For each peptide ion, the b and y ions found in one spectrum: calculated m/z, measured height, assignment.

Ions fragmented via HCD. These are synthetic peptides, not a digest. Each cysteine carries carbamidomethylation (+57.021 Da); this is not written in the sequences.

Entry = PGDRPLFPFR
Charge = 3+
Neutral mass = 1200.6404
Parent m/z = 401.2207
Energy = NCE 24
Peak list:
155.08 Th / 1 b2+
175.12 Th / 4 y1+
210.12 Th / 6 y3++
213.61 Th / 2 b4++
318.68 Th / 7 b6++
322.19 Th / 2 y2+
392.21 Th / 8 b7++
419.24 Th / 25 y3+
440.74 Th / 1 b8++
466.78 Th / 7 y7++
524.29 Th / 8 y8++
552.80 Th / 100 y9++
566.31 Th / 4 y4+
636.35 Th / 8 b6+
776.45 Th / 4 y6+
783.41 Th / 4 b7+

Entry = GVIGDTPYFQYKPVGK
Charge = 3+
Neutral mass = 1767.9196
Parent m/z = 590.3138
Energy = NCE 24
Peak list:
157.10 Th / 11 b2+
204.13 Th / 2 y2+
270.18 Th / 7 b3+
327.20 Th / 2 b4+
400.26 Th / 5 y4+
528.35 Th / 1 y5+
543.28 Th / 1 b6+
613.83 Th / 26 y10++
664.36 Th / 18 y11++
691.41 Th / 2 y6+
721.87 Th / 19 y12++
750.38 Th / 100 y13++
806.92 Th / 52 y14++
819.47 Th / 2 y7+
966.54 Th / 2 y8+
1226.66 Th / 3 y10+

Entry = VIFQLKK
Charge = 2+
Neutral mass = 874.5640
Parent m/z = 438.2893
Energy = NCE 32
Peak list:
147.11 Th / 8 y1+
213.16 Th / 20 b2+
275.21 Th / 16 y2+
332.21 Th / 7 y5++
360.23 Th / 1 b3+
388.29 Th / 17 y3+
388.76 Th / 8 y6++
488.29 Th / 1 b4+
516.35 Th / 10 y4+
663.42 Th / 100 y5+
776.50 Th / 22 y6+

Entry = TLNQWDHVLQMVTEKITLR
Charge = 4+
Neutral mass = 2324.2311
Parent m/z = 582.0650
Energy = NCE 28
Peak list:
175.12 Th / 1 y1+
215.14 Th / 16 b2+
315.72 Th / 2 y5++
329.18 Th / 1 b3+
389.25 Th / 2 y3+
430.76 Th / 3 y7++
480.30 Th / 2 y8++
502.33 Th / 3 y4+
523.30 Th / 2 y13+++
545.82 Th / 2 y9++
561.65 Th / 2 y14+++
609.85 Th / 2 y10++
618.31 Th / 2 b10++
623.67 Th / 7 y15+++
630.43 Th / 3 y5+
666.36 Th / 12 y16+++
704.37 Th / 100 y17+++
715.92 Th / 2 y12++
742.07 Th / 7 y18+++
759.47 Th / 2 y6+
784.45 Th / 2 y13++
841.97 Th / 5 y14++
860.52 Th / 8 y7+
935.01 Th / 7 y15++
959.59 Th / 2 y8+